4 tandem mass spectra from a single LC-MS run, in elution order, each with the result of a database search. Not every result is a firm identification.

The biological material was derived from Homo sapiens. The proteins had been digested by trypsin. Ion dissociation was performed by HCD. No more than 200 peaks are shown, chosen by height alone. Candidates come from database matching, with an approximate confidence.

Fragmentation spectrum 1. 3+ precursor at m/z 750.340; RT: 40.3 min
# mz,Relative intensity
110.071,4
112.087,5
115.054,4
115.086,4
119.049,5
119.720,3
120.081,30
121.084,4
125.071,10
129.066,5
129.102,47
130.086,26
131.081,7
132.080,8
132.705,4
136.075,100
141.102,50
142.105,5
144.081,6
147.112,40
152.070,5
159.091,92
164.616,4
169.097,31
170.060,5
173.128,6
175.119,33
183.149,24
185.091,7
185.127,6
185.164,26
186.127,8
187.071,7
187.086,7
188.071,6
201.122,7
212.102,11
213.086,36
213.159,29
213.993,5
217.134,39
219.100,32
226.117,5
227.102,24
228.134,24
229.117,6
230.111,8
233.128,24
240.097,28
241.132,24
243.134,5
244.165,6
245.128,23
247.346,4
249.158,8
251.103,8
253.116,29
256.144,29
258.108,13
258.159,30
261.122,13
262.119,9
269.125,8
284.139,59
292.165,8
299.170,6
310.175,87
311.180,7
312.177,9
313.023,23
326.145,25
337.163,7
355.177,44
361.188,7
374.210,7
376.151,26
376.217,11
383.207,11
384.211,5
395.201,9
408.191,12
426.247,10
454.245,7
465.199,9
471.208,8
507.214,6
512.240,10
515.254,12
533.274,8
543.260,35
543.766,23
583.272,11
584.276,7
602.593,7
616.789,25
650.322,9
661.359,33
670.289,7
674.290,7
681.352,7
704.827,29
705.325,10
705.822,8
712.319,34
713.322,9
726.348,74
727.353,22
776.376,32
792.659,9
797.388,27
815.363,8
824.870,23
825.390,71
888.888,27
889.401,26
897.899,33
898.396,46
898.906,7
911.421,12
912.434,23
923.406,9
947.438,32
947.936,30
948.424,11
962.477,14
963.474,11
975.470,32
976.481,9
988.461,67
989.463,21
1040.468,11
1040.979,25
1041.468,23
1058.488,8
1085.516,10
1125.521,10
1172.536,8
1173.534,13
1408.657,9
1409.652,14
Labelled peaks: y1 +K 147.112, y3 +TQ 376.217, y5 +RE 661.359, y6 +D 776.376, y7 +W 962.477, y8 +Y 1125.521, y11 +GPE 1408.657, y11++ 704.827, y14++ +EQE 897.899, y15++ +V 947.438, y16++ +W 1040.468, b2 +AP 169.097, b3 +W 355.177, b4 +V 454.245, y1-H2O 129.102, y1-NH3 130.086, y13-NH3++ 824.870, y14-H2O++ 888.888, y14-NH3++ 889.401, b3-H2O 337.163, a2 141.102, a4 426.247, int(PWV) 383.207, int(RETQ) 515.254, Imm-R-NH3 112.087, Imm-Y 136.075, Imm-W 159.091, a2 isotope 142.105, int(PWV) isotope 384.211, y11++ isotope 705.325, y11++ 2nd isotope 705.822, y14++ isotope 898.396, y14++ 2nd isotope 898.906, y15++ isotope 947.936, y7 isotope 963.474, y16++ isotope 1040.979, y11 isotope 1409.652
Proposed peptides:
1. APWVEQEGPEYWDRETQK as its M+1 isotope, probability 85%
Elemental formula: C101H142N26O33
Theoretical neutral mass: 2247.0233 Da
Intensity explained: 36%
Organism: Homo sapiens
Order not fixed by the main ion series: A1-P2, E5-E7, G8-E10, R14-E15, T16-Q17

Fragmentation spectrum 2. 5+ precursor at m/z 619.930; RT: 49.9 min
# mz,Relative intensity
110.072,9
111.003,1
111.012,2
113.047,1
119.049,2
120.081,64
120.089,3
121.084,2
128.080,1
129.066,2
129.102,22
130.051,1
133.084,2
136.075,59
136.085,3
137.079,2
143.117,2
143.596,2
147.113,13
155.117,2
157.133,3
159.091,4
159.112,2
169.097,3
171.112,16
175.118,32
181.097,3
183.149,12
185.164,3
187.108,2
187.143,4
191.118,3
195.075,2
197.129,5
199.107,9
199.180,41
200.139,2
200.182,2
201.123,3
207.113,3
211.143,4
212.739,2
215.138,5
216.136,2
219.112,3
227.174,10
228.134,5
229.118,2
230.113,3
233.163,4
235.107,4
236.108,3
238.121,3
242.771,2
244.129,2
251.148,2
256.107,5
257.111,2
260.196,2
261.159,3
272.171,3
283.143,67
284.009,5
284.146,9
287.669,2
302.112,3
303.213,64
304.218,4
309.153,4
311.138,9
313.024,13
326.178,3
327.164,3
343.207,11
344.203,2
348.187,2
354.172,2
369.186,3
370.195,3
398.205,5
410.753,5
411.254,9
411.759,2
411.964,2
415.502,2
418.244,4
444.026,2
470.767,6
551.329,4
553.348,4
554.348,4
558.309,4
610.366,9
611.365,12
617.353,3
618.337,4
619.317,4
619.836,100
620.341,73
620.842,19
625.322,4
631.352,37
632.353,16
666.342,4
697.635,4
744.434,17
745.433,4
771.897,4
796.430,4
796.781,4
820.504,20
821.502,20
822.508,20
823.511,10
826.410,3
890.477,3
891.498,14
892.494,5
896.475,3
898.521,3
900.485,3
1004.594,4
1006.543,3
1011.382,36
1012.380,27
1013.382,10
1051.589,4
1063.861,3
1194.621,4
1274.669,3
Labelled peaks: y1 +R 175.118, y2 +K 303.213, y3 +D 418.244, y5++ +GV 287.669, y6 +G 631.352, y7 +L 744.434, y8 +F 891.498, y9 +I 1004.594, y20+++ 796.781, b2 +YF 311.138, y2-NH3++ 143.596, y10-NH3++ 558.309, a2 283.143, int(LG-CO) 143.117, int(LG) 171.112, int(PT-H2O) 181.097, int(FA-CO) 191.118, int(PT) 199.107, int(LN(+0.98)-CO) 201.123, int(KD-CO) 216.136, int(FA) 219.112, int(LGG) 228.134, int(LN(+0.98)) 229.118, int(TQ) 230.113, int(IF-CO) 233.163, int(KD) 244.129, int(IF) 261.159, int(PTQ-H2O) 309.153, int(PTQ) 327.164, int(PTQA) 398.205, Imm-F 120.081, Imm-Y 136.075, Imm-F isotope 121.084, Imm-Y isotope 137.079, a2 isotope 284.146, y2 isotope 304.218, y6 isotope 632.353, y7 isotope 745.433, y8 isotope 892.494
Proposed peptides:
1. YFPTQALN(+0.98)FAFKDKYKQIFLGGVDKR, probability 35%
2. YFPTQ(+0.98)ALNFAFKDKYKQIFLGGVDKR, probability 20%
3. YFPTQALNFAFKDKYKQ(+0.98)IFLGGVDKR, probability 20%
4. YFPTQALNFAFKDKYKQIFLGGVDKR as its M+1 isotope, probability 10%
Organism: Homo sapiens

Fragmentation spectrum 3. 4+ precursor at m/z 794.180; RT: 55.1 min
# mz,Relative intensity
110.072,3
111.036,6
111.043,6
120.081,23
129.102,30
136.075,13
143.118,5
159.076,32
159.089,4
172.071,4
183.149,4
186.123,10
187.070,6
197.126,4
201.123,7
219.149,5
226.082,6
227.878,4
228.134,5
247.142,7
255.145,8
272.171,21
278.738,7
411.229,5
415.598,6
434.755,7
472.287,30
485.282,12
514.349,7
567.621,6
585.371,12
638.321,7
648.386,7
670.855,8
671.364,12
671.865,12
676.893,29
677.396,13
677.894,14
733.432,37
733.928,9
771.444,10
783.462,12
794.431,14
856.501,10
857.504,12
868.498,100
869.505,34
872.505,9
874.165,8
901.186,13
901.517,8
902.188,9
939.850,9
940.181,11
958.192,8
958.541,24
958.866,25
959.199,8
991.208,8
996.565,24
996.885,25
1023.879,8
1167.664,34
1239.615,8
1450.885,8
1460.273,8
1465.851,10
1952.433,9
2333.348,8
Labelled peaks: y2 +PR 272.171, y4 +SL 472.287, y5 +I 585.371, y6 +W 771.444, y7 +P 868.498, y7++ 434.755, y10 +GNK 1167.664, y11++ +K 648.386, y12++ +G 676.893, y13 +I 1465.851, y13++ 733.432, y15++ +FV 856.501, y24+++ 901.186, y26+++ +GN 958.192, b2 +DA 187.070, y2-NH3 255.145, y4-NH3++ 228.134, a2 159.076, int(NG) 172.071, int(GK) 186.123, int(LS) 201.123, int(FV-CO) 219.149, int(FV) 247.142, Imm-F 120.081, Imm-W 159.089, y12++ isotope 677.396, y12++ 2nd isotope 677.894, y13++ isotope 733.928, y7 isotope 869.505, y24+++ isotope 901.517
Proposed peptides:
1. DANGNSFATRLSNIFVIGKGNKPWISLPR as its M+1 isotope, probability 75%
2. DAN(+0.98)GNSFATRLSNIFVIGKGNKPWISLPR, probability 10%
Organism: Homo sapiens

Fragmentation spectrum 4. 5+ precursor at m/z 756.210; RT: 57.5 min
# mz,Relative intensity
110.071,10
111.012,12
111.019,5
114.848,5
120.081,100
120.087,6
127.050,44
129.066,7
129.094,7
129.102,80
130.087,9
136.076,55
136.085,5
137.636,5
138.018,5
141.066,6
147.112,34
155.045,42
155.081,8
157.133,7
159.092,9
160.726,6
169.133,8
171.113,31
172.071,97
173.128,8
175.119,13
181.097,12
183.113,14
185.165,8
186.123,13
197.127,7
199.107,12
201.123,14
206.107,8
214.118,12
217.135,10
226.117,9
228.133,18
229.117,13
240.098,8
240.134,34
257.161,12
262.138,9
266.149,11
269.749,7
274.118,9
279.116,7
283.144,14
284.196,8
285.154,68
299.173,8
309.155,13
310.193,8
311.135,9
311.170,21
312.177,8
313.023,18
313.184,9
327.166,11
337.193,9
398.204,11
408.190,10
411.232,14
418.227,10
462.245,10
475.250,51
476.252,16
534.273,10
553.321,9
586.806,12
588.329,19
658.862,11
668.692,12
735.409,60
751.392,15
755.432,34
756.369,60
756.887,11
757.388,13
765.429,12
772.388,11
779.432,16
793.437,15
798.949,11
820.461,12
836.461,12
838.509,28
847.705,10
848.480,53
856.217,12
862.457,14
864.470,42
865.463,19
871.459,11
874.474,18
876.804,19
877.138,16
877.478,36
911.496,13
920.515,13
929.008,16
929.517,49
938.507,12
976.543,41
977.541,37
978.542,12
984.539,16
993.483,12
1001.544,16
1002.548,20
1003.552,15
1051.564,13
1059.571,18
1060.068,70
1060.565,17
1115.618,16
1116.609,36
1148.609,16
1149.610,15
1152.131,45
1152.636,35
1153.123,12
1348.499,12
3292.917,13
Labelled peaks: y1 +K 147.112, y2 +D 262.138, y4 +GV 418.227, y5 +G 475.250, y6 +L 588.329, y7 +F 735.409, y8 +I 848.480, y9 +Q 976.543, y16++ 929.008, y17++ +F 1002.548, y17+++ 668.692, y18++ +N(+0.98) 1060.068, y19++ +L 1116.609, y20++ +A 1152.131, b2 +GN 172.071, b3 +L 285.154, b9 1001.544, b10 +F 1148.609, y1-H2O 129.102, y1-NH3 130.087, y16-NH3++ 920.515, y18-NH3++ 1051.564, b2-NH3 155.045, b8-H2O 820.461, b8-NH3++ 411.232, b9-NH3 984.539, a3 257.161, int(LG) 171.113, int(PT-H2O) 181.097, int(NV-CO) 186.123, int(PT) 199.107, int(LN(+0.98)-CO) 201.123, int(NV) 214.118, int(NL) 228.133, int(LN(+0.98)) 229.117, int(PTQ-H2O) 309.155, int(QAL) 313.184, int(PTQ) 327.166, int(PTQA) 398.204, int(YFP) 408.190, Imm-F 120.081, Imm-Y 136.076, y5 isotope 476.252, y9 isotope 977.541, y9 2nd isotope 978.542, y18++ isotope 1060.565, b10 isotope 1149.610, y20++ isotope 1152.636
Proposed peptides:
1. GNLANVIRYFPTQALN(+0.98)FAFKDKYKQIFLGGVDK, probability 65%
2. GNLANVIRYFPTQALNFAFKDKYKQIFLGGVDK as its M+1 isotope, probability 30%